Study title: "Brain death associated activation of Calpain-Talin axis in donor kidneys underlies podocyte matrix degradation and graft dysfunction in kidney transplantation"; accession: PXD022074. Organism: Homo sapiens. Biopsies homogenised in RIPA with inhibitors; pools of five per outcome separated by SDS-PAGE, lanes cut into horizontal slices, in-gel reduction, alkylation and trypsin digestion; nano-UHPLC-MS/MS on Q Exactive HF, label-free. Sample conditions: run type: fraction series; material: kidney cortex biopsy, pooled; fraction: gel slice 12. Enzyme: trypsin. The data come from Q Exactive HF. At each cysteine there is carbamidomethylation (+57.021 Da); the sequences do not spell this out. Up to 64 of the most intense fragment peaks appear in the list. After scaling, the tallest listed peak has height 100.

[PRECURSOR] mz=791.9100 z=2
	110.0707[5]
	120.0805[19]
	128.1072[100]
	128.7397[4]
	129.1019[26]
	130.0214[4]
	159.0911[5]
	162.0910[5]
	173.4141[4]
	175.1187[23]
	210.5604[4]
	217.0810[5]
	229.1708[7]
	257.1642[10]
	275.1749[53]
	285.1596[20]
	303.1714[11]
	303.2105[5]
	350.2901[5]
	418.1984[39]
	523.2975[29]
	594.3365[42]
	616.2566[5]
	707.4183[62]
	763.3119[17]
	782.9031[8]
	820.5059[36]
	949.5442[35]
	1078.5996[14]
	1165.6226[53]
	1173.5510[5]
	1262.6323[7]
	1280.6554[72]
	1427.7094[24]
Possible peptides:
1. [Acetyl]-IFDSEEILAGYKR (fairly high)
Molecular formula: C72H111N17O23
Calculated monoisotopic mass: 1581.8039 Da
Precursor mass error: +1.0 ppm
Intensity explained: 89%
Bonds covered: 11 of 12
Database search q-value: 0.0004
Neutral mass: 1581.805 Da
Stretches of unproven order: G10-Y11
Peak labels: 175.1187 y1; 303.2105 y2; 523.2975 y4; 594.3365 y5; 707.4183 y6; 820.5059 y7; 949.5442 y8; 1078.5996 y9; 1165.6226 y10; 1280.6554 y11; 1427.7094 y12; 303.1714 b2; 418.1984 b3; 763.3119 b6; 1262.6323 y11-18; 285.1596 b2-18; 616.2566 b5-18; 128.1072 a1; 275.1749 a2; 782.9031 p-18^2; 217.0810 int(SE); 120.0805 immonium F